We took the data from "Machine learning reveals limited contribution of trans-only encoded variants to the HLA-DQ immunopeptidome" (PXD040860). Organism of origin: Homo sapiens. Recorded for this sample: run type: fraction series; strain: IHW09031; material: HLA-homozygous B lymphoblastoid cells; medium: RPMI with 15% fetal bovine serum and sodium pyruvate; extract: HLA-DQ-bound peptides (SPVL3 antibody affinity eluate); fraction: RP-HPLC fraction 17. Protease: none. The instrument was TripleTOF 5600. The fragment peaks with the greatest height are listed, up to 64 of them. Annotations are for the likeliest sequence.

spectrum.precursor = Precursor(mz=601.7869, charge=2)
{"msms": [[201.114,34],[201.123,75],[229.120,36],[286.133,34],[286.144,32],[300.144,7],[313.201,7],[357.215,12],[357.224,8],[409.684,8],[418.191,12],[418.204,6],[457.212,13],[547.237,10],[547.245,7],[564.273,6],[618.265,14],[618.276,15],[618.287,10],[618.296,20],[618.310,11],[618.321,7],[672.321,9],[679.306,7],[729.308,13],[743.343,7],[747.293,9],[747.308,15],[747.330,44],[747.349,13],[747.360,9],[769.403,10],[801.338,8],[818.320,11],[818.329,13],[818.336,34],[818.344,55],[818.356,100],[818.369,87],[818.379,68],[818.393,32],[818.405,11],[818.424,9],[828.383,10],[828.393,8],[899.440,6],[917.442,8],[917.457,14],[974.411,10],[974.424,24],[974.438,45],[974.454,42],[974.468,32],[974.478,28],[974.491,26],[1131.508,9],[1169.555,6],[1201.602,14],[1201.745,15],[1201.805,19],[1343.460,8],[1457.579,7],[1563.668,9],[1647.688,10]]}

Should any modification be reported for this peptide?
No reportable modification.

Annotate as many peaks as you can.
a2+ (201.123), b2+ (229.120), b3+ (286.144), y8++ (409.684), y4+ (418.204), y5+ (547.245), b11++ (564.273), y6+ (618.287), y7-H2O+ (729.308), y7+ (747.330), y8-NH3+ (801.338), y8+ (818.369), y9-H2O+ (899.440), y9+ (917.442), y10+ (974.454)

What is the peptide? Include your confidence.
DIGVAEAERDAG
Reliability: 0.99
Runners-up: none in contention

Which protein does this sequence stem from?
Flotillin-2 (FLOT2, Q14254), residues 180 to 191.

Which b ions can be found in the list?
b2, b3 and b11.